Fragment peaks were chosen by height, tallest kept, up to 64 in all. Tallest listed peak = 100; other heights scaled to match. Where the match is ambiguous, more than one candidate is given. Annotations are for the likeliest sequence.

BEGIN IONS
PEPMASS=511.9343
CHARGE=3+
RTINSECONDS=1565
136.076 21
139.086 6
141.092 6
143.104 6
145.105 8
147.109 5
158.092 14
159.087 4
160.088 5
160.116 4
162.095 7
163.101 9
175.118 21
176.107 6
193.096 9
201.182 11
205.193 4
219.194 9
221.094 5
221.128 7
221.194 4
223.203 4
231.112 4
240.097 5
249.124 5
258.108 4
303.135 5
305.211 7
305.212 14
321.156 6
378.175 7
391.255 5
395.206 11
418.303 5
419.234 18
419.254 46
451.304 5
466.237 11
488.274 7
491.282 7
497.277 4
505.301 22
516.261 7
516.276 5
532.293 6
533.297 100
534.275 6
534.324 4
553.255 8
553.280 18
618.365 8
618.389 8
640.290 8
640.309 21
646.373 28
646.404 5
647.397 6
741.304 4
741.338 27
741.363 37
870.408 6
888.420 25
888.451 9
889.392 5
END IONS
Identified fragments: y(1)+ +R = 175.118; y(3)+ +GY = 395.206; y(4)+ +A = 466.237; y(5)+ +S = 553.280; y(6)+ +S = 640.309; y(7)+ +T = 741.363; y(8)+ +F = 888.420; b(1)+ +(itraq8)-N = 419.254; b(2)+ +N = 533.297; b(3)+ +L = 646.373; y(1)-NH3+ = 158.092; y(2)-NH3+ = 321.156; y(3)-NH3+ = 378.175; y(8)-H2O+ = 870.408; b(2)-NH3+ = 516.276; a(1)+ = 391.255; a(2)+ = 505.301; a(3)+ = 618.389; internal-FT-CO = 221.128; internal-FT-H2O = 231.112; internal-FT = 249.124; imm(Y) = 136.076; cleaved tag = 305.212
Best candidate: (itraq8)-NNLFTSSAGYR
Posterior probability: 99%
Modifications: an iTRAQ 8-plex tag on the N-terminus | Elemental formula: C60[13C]7H104N19[15N]O21 | Backbone bonds with an ion: 9 of 10 | Protein: Collagen type VI alpha 3 chain (COL6A3, A0ABI7X184) | Position in protein: 328-338 | Neutral mass: 1532.781 Da | Stretches of unproven order: G9-Y10

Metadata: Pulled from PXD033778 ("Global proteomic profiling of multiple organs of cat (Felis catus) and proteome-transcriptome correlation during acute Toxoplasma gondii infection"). Species sampled: Felis catus. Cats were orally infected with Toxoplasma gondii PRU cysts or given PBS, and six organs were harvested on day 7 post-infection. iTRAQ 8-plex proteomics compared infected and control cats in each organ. Experimental condition: time: 7 days post-infection. The sample was digested using trypsin. These spectra were measured on TripleTOF 5600.